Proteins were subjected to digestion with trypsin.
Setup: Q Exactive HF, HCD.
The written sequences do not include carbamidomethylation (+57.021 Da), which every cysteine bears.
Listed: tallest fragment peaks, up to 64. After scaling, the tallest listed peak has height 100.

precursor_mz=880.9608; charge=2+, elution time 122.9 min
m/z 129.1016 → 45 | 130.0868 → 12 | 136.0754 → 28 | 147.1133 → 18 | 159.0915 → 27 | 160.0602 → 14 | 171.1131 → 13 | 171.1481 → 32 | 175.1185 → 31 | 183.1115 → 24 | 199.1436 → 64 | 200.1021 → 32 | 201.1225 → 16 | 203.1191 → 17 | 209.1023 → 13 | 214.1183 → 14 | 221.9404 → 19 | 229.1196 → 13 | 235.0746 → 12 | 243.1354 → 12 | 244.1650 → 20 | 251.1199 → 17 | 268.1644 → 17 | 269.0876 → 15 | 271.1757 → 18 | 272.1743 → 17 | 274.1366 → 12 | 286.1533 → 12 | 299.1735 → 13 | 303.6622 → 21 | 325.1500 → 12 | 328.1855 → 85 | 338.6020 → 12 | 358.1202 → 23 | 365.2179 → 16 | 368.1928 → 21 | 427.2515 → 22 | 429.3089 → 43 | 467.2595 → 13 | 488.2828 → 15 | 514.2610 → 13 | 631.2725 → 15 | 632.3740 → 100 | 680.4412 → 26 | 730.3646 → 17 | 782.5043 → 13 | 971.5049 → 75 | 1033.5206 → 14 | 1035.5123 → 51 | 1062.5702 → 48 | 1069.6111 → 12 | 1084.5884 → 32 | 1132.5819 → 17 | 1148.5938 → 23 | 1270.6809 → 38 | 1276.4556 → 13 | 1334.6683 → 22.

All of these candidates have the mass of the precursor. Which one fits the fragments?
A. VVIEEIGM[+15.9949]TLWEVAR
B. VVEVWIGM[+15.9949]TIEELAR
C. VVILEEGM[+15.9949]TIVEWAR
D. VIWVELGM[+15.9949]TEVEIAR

Choice B, VVEVWIGM[+15.9949]TIEELAR. Matching b and y ions: 2 for A, 8 for B, 2 for C and 2 for D.

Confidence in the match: very strong
What each peak is:
328.1855: b3
199.1436: b2
1035.5123: y9
1270.6809: y11-CH4SO
171.1481: a2
175.1185: y1
159.0915: immonium W
1148.5938: y10
1334.6683: y11
427.2515: b4
488.2828: y4
514.2610: int. VEVW